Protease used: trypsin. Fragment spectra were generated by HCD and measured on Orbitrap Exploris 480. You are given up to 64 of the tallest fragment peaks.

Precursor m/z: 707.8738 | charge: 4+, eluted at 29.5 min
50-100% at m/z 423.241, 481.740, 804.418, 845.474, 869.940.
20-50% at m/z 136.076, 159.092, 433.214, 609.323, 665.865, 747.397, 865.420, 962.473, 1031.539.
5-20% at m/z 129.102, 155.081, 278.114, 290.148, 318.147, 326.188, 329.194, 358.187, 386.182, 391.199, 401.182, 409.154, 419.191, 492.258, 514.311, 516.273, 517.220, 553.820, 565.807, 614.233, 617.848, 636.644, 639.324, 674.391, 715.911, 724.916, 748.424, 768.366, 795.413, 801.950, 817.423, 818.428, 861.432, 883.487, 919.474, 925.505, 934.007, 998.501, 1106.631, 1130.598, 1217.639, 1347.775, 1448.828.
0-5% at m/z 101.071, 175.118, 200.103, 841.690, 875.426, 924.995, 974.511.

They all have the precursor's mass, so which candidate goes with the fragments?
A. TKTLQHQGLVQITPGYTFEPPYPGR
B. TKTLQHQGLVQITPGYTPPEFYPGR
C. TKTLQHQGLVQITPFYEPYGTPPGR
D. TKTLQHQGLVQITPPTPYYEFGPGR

B, peptide TKTLQHQGLVQITPGYTPPEFYPGR. Ion types: b and y; matched: 16 for A, 19 for B, 9 for C and 9 for D.

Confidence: 99%
Matched peaks: y1 = 175.118; y3 = 329.194; y4 = 492.258; y5 = 639.324; y6 = 768.366; y7 = 865.420; y7²⁺ = 433.214; y8 = 962.473; y8²⁺ = 481.740; b10 = 1106.631; b10²⁺ = 553.820; b11²⁺ = 617.848; b12 = 1347.775; b12²⁺ = 674.391; b13 = 1448.828; b13²⁺ = 724.916; b15²⁺ = 801.950; b16²⁺ = 883.487; b17²⁺ = 934.007; b13-H2O²⁺ = 715.911; b17-H2O²⁺ = 924.995; internal-PG = 155.081; internal-PGY = 318.147; internal-TPGY = 419.191; imm Q = 101.071; imm Y = 136.076
Another precursor seems to contribute: AGAWMNYLSVGEPPHGGKPR (3+), giving b3 = 200.103; b4 = 386.182; y5 = 514.311; b5 = 517.220; y7 = 748.424; y8 = 845.474; y9 = 974.511; y10 = 1031.539; y12 = 1217.639